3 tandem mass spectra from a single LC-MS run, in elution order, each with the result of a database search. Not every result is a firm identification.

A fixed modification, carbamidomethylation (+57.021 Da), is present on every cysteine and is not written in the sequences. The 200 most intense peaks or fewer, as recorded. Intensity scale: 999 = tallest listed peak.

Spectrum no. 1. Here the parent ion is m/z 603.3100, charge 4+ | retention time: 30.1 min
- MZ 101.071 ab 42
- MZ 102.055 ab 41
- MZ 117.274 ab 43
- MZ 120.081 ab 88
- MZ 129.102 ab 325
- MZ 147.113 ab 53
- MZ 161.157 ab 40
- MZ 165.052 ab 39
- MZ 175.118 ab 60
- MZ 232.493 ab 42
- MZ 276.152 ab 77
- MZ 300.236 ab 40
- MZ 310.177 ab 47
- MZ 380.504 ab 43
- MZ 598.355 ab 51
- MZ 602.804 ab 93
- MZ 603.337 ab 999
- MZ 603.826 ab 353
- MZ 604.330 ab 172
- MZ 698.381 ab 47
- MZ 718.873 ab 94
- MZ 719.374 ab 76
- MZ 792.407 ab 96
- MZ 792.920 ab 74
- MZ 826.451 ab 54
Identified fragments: 147.113: y1 +K; 276.152: y2 +E; 598.355: y5 +PPK; 718.873: y12^2+; 792.407: y13^2+ +F; 698.381: b7; 826.451: b8 +Q; 129.102: y1-18; 101.071: imm. Q; 102.055: imm. E; 120.081: imm. F; 719.374: y12^2+ iso1
Candidates, best first:
- KLAAQEGQFTEPRPEEPPKEK via the M+1 peak [50%]
- KLAAQEGQ(+0.98)FTEPRPEEPPKEK [25%]
- KLAAQ(+0.98)EGQFTEPRPEEPPKEK [10%]
The 1 Da shift has two readings: isotope or deamidation.

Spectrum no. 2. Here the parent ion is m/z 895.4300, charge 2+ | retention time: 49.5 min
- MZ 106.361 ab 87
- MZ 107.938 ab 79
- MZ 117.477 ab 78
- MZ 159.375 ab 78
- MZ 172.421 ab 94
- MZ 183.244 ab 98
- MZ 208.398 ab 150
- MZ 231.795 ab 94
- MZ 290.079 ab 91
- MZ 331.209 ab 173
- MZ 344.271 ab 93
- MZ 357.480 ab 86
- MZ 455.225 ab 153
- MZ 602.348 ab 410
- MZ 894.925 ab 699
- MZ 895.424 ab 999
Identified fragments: 331.209: y3 +GVR; 602.348: y5 +RD; 894.925: parent^2+; 895.424: parent^2+ iso1
Candidates, best first:
- AFYAAVAADCFRDGVR via the M+1 peak [60%]
- none of these [40%]

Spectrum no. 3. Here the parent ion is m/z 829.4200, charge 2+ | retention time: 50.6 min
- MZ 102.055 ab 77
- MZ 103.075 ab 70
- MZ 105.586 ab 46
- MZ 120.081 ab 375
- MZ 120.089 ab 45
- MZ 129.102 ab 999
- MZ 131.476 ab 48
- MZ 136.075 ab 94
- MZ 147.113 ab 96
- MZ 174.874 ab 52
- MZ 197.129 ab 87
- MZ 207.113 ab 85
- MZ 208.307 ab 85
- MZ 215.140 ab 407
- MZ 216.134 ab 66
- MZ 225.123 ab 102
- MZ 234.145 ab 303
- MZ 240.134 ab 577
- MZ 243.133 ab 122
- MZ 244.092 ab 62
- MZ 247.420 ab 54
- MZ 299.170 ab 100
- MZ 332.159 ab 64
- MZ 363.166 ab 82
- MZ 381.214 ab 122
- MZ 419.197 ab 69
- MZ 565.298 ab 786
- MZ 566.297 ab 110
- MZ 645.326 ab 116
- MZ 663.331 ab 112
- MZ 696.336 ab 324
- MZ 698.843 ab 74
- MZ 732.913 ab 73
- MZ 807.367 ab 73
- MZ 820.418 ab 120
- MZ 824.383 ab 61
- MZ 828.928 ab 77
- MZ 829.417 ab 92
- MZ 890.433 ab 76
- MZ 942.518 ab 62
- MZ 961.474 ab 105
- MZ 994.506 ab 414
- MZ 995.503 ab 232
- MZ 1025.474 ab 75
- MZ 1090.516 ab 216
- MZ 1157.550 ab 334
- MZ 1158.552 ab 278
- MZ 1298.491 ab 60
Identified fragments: 147.113: y1 +K; 234.145: y2 +S; 381.214: y3 +F; 565.298: y5 +PS; 696.336: y6 +M; 824.383: y7 +Q; 994.506: y9 +GI; 1157.550: y10 +Y; 243.133: b2 +EL; 663.331: b5 +EKY; 129.102: y1-18; 216.134: y2-18; 807.367: y7-17; 698.843: y12-18^2+; 225.123: b2-18; 645.326: b5-18; 102.055: a1; 215.140: a2; 820.418: parent-17^2+; 299.170: int. GIQ; 332.159: int. PSF; 120.081: imm. F; 136.075: imm. Y; 566.297: y5 iso1; 995.503: y9 iso1; 1158.552: y10 iso1
Candidates, best first:
- ELEKYGIQMPSFSK via the M+1 peak [99%]
Modifications: none
Matched intensity: 73%
Backbone bonds with an ion: 9 of 13

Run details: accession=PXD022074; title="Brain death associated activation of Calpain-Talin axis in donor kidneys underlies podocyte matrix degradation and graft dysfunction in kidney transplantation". Derived from Homo sapiens. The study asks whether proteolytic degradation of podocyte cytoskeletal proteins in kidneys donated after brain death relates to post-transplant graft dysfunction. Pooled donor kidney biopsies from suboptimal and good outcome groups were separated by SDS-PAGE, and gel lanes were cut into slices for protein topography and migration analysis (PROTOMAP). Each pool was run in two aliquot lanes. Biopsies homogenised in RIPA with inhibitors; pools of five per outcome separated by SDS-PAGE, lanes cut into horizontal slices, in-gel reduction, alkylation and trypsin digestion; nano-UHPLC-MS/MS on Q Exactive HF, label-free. Conditions of this sample: run type: fraction series; material: kidney cortex biopsy, pooled; fraction: gel slice 05. enzyme=trypsin. Tandem mass spectra were obtained on Q Exactive HF.